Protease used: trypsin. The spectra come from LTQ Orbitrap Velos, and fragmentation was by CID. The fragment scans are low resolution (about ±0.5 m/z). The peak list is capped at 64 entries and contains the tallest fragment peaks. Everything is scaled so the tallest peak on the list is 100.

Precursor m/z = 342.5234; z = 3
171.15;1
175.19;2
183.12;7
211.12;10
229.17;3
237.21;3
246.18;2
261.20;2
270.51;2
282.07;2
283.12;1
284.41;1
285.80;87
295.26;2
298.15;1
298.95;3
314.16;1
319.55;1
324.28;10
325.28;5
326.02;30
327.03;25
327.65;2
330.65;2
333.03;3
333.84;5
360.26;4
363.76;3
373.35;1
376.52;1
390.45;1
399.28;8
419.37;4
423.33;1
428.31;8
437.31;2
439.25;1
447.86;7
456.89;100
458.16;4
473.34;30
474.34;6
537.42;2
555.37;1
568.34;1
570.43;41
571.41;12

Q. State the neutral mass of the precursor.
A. In daltons, 1024.548, from (m/z − 1.00728) × 3.

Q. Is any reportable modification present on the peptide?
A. Nope.

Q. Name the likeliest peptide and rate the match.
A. IGEHMIVAR
Estimated confidence: 99%
Not ruled out: none found

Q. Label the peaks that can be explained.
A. y4 458.16 | y5++ 295.26 | y6++ 363.76 | y7++ 428.31 | y7+++ 285.80 | y8++ 456.89 | b4 437.31 | y2-NH3 229.17

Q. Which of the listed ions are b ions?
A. b4.

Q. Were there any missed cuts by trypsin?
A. It has none.

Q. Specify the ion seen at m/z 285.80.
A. Ion: y7+++. m/z: 285.80. Corresponds to the last 7 residues (EHMIVAR), charge 3+.

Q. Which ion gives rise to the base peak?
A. m/z 456.89 represents y8++, namely the last 8 residues (GEHMIVAR), charge 2+.